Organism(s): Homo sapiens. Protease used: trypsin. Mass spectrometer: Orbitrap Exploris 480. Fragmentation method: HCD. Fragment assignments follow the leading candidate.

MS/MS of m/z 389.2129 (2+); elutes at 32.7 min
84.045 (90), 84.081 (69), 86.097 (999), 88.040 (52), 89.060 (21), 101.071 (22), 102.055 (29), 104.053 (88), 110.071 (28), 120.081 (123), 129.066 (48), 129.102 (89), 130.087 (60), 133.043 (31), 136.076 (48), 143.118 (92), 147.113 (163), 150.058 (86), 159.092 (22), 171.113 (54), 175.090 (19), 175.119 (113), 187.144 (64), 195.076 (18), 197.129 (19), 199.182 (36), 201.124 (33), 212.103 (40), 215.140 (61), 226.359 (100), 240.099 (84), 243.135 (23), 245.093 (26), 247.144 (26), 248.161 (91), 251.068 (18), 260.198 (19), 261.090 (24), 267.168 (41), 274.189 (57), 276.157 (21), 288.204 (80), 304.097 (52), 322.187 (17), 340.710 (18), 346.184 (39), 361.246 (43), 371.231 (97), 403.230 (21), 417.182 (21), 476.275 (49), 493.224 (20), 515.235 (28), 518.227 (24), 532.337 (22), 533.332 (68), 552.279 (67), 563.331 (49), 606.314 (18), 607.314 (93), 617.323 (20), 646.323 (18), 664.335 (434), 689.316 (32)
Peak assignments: y1 at 147.113, y2 at 248.161, y3 at 361.246, y4 at 476.275, y5 at 607.314, y6 at 664.335, b2 at 171.113, b4 at 417.182, y1-H2O at 129.102, y1-NH3 at 130.087, y6-H2O at 646.323, a2 at 143.118, int(LT-CO) at 187.144, int(LT-H2O) at 197.129, int(LT) at 215.140, int(GMD) at 304.097, imm(K-NH3) at 84.081, imm(L/I) at 86.097, imm(D) at 88.040, imm(M) at 104.053
Ranked matches:
* LGMDLTK, 99%
Formula: C33H60N8O11S
Monoisotopic mass: 776.4102 Da
Mass error: +1.3 ppm
Intensity explained: 58%
Bonds covered: 6 of 6
Neutral mass: 776.411 Da
Stretches of unproven order: none